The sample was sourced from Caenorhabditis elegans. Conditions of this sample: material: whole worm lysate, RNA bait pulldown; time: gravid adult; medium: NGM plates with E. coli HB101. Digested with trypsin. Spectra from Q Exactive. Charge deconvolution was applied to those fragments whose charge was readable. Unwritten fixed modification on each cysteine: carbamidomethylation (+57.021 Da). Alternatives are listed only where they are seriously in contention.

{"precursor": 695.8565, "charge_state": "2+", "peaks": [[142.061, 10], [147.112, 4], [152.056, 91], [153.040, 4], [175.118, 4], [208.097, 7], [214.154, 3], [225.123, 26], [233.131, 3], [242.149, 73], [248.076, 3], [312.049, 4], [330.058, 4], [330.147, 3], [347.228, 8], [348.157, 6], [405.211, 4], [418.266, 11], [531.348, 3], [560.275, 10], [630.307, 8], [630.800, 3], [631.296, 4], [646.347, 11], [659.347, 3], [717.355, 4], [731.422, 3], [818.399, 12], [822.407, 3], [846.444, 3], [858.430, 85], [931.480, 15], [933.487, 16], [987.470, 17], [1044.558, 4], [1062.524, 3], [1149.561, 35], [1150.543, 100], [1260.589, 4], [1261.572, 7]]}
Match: IQSESDAELASLK (high)
Formula: C58H99N15O24
Theoretical neutral mass: 1389.6987 Da
Mass error: -0.2 ppm
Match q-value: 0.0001
Taxon: Caenorhabditis elegans
Neutral mass: 1389.698 Da
Order taken from the database: I1-Q2, A7-E8, S11-L12
Matched peaks: 147.112 is y1; 214.154 is a2; 225.123 is b2-NH3; 242.149 is b2; 347.228 is y3; 418.266 is y4; 531.348 is y5; 630.307 is y12-H2O^2; 630.800 is y12-NH3^2; 631.296 is y12-NH3^2+i; 731.422 is y7; 846.444 is y8; 933.487 is y9; 1062.524 is y10; 1149.561 is y11; 1260.589 is y12-NH3